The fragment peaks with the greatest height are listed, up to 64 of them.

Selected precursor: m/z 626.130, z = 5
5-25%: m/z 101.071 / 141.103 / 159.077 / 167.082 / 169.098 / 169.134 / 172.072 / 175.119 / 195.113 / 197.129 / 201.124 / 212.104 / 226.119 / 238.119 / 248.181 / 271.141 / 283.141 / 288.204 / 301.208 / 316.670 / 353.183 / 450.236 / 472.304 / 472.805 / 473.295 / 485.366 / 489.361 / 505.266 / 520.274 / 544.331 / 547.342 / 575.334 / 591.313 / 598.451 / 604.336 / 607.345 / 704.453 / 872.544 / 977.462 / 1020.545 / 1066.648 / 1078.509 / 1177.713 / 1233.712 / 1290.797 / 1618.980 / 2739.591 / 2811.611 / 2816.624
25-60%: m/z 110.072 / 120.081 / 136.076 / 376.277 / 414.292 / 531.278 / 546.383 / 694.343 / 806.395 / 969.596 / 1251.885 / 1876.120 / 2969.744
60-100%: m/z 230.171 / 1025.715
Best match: (tmt)-WDYPEGTPNGGSTTLPSAPPPASAGLK(tmt) [90%]
PTMs: a TMT 6/10/11-plex tag on the N-terminus and a TMT 6/10/11-plex tag on K27 | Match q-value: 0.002 | Source protein: Negative regulator of P-body association (NBDY, A0A0U1RRE5) | Protein positions: 34-60 | Neutral mass: 3125.614 Da
Peak annotations:
| m/z | ion |
|---|---|
| 136.076 | imm(Y) |
| 230.171 | tag ion |
| 353.183 | int PSAP |
| 376.277 | y1+ |
| 450.236 | int PSAPP |
| 489.361 | y2+ |
| 531.278 | b2+ |
| 546.383 | y3+ |
| 694.343 | b3+ |
| 704.453 | y5+ |
| 872.544 | y7+ |
| 969.596 | y8+ |
| 977.462 | b6+ |
| 1066.648 | y9+ |
| 1078.509 | b7+ |

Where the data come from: Sample organism: Homo sapiens. Conditions of this sample: strain: iPSC line with NKX2-1 GFP and SFTPC tdTomato reporters; material: iPSC-derived alveolar epithelial type 2 cells; genotype: doxycycline-inducible KRAS G12D in AAVS1; extract: whole proteome; tmt mix: doxycycline vs vehicle. Digestion: trypsin. Mass spectrometer: Q Exactive HF-X. These are deconvoluted peaks, so an ion of higher charge, the precursor included, can appear at its 1+ m/z.